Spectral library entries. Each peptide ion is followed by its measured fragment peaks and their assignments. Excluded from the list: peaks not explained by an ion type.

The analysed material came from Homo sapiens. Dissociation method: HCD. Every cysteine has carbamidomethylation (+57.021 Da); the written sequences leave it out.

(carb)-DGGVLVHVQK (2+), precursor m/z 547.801
101.07 157 Q immonium
110.07 539 H immonium
129.10 548 y1-18
130.09 259 y1-17
131.04 244 a1
147.11 354 y1
159.04 263 b1
198.05 43 b2-18
214.12 96 internal GGV
216.06 389 b2
255.07 360 b3-18
257.16 138 y2-18
258.14 205 y2-17
270.18 90 internal GVL
273.08 999 b3
275.17 229 y2
327.20 53 internal GGVL
336.20 156 internal VHV
344.16 140 a4
350.22 445 internal LVH
362.23 65 y6(2+)
365.19 112 internal HVQ
372.15 283 b4
374.24 271 y3
449.29 284 internal VLVH
464.26 61 internal VHVQ
485.23 81 b5
494.27 58 y4-17
511.30 571 y4
610.37 400 y5
721.36 55 b7
723.45 710 y6
822.52 57 y7
879.54 68 y8
936.56 145 y9
Match confidence: 99%

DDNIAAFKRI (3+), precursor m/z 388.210
115.09 61 internal AA-28
120.08 218 F immonium
143.08 43 internal AA
157.13 64 internal IA-28
185.13 74 internal IA
191.12 74 internal AF-28
200.14 513 y3-17(2+)
203.07 321 a2
208.65 37 y3(2+)
213.05 67 b2-18
219.11 29 internal AF
228.14 143 internal NI
230.08 189 internal DN
231.06 222 b2
271.18 30 y2-17
276.17 48 internal FK
282.19 261 y4(2+)
288.21 376 y2
299.17 47 internal NIA
317.71 411 y5(2+)
327.10 29 b3-18
343.16 40 internal DNI
345.11 57 b3
353.23 687 y6(2+)
399.27 38 y3-17
409.77 160 y7(2+)
416.30 339 y3
458.28 105 y8-17(2+)
466.79 79 y8(2+)
515.80 27 y9-17(2+)
524.30 44 y9(2+)
546.34 25 y4-17
563.37 453 y4
617.38 29 y5-17
634.41 678 y5
688.42 52 y6-17
705.45 999 y6
818.53 35 y7
Match confidence: 90%